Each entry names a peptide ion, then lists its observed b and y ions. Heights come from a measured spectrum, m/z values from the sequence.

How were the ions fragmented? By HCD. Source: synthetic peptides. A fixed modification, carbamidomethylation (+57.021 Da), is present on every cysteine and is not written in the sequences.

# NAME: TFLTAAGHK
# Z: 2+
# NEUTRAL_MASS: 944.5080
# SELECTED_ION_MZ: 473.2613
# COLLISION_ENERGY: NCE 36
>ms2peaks
147.113:180 y1
249.123:939 b2
284.172:460 y2
292.661:30 y6++
341.193:360 y3
349.203:10 y7++
362.207:60 b3
412.230:340 y4
463.255:20 b4
483.267:450 y5
534.292:20 b5
584.315:979 y6
697.399:999 y7
844.468:50 y8
$$$$

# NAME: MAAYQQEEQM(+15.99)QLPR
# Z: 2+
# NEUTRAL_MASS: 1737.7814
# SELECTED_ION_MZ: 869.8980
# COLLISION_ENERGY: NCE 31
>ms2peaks
175.119:100 y1
203.085:420 b2
272.172:999 y2
274.122:869 b3
385.256:250 y3
437.185:130 b4
513.314:160 y4
565.244:70 b5
651.809:10 y10++
660.350:160 y5
693.302:40 b6
733.341:20 y11++
788.408:210 y6
822.345:40 b7
917.451:300 y7
951.388:20 b8
1046.494:470 y8
1174.552:460 y9
1302.611:290 y10
1465.674:80 y11
1536.711:20 y12
$$$$

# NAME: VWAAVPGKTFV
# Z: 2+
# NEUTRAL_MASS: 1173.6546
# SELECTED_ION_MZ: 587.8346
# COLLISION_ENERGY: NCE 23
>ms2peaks
118.086:20 y1
265.155:20 y2
286.155:330 b2
357.192:170 b3
428.229:290 b4
527.298:280 b5
538.300:40 y10++
551.319:20 y5
648.372:999 y6
747.440:150 y7
818.477:140 y8
889.514:390 y9
910.515:40 b9
1057.583:20 b10
1075.594:10 y10
$$$$

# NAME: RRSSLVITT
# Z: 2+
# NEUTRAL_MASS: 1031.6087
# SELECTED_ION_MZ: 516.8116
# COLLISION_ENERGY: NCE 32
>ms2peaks
120.066:290 y1
221.113:440 y2
244.140:50 b4++
300.682:130 b5++
313.210:40 b2
334.197:30 y3
350.217:719 b6++
406.759:999 b7++
457.283:839 b8++
487.274:10 b4
600.358:60 b5
699.426:320 b6
812.510:220 b7
$$$$

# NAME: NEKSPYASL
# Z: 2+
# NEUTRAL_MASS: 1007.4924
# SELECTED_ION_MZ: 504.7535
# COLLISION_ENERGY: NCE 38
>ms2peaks
132.102:819 y1
219.134:999 y2
244.093:170 b2
278.640:40 b5++
290.171:20 y3
372.188:100 b3
453.234:10 y4
459.220:330 b4
550.287:90 y5
556.273:130 b5
637.319:10 y6
719.336:130 b6
765.414:60 y7
790.373:80 b7
877.405:20 b8
$$$$

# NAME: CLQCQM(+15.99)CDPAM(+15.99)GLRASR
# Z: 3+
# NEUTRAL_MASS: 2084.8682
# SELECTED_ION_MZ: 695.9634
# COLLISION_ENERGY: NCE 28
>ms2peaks
175.119:30 y1
274.122:460 b2
330.201:50 y6++
402.181:370 b3
403.719:20 y7++
439.237:10 y8++
487.764:999 y9++
545.277:150 y10++
625.292:330 y11++
698.810:410 y12++
762.839:350 y13++
837.305:30 b6
842.855:969 y14++
906.884:889 y15++
963.426:30 y16++
974.520:180 y9
1112.363:60 b8
$$$$

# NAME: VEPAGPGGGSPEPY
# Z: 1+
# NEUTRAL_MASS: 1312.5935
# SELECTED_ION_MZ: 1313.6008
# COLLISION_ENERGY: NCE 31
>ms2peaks
279.134:599 y2
454.230:60 b5
505.229:230 y4
592.261:90 y5
608.304:50 b7
665.325:70 b8
706.304:30 y7
722.347:100 b9
809.379:300 b10
860.378:440 y9
906.432:30 b11
917.400:450 y10
1035.474:120 b12
1085.490:999 y12
$$$$